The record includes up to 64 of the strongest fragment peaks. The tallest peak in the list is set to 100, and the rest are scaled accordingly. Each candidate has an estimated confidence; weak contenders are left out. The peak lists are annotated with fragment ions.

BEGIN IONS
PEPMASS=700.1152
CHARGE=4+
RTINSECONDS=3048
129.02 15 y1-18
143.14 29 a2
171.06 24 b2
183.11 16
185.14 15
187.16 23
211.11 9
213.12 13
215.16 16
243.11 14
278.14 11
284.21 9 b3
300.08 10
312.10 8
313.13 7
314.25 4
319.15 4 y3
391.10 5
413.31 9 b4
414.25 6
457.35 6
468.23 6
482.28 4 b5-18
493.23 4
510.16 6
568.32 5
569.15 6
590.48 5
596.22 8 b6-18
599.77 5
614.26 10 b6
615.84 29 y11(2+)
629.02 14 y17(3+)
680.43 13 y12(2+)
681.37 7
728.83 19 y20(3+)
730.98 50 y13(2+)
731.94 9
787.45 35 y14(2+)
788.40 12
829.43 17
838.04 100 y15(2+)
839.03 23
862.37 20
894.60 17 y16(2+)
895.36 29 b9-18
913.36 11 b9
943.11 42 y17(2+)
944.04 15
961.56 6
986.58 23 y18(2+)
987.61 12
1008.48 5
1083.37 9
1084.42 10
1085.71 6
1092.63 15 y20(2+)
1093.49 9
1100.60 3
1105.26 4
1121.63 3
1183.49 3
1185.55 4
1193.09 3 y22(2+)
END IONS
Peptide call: AVLESNPDSPITITEPYRTLSGHTAK
Assignment confidence: 99%
Close rivals: none
Modified residues: none | Formula: C122H197N33O42 | Monoisotopic mass: 2796.4294 Da | Share of listed intensity explained: 58% | Backbone bonds with an ion: 13 of 25 | From protein: Gem-associated protein 5 (Gemin5, B7ZN04) | Measured neutral mass: 2796.432 Da | Order not shown by the fragments: A1-V2, S5-N6, P7-D8, P16-H23, T24-K26

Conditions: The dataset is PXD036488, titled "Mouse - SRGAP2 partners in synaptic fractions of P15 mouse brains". The material is from Mus musculus. Recorded for this sample: strain: Swiss; material: brain synaptic membrane fraction; time: postnatal day 15; extract: co-immunoprecipitation, on-bead tryptic digest. Cleaved with trypsin. Measured on Orbitrap Fusion (HCD). Low-resolution MS/MS; allow 0.5 m/z on fragment masses.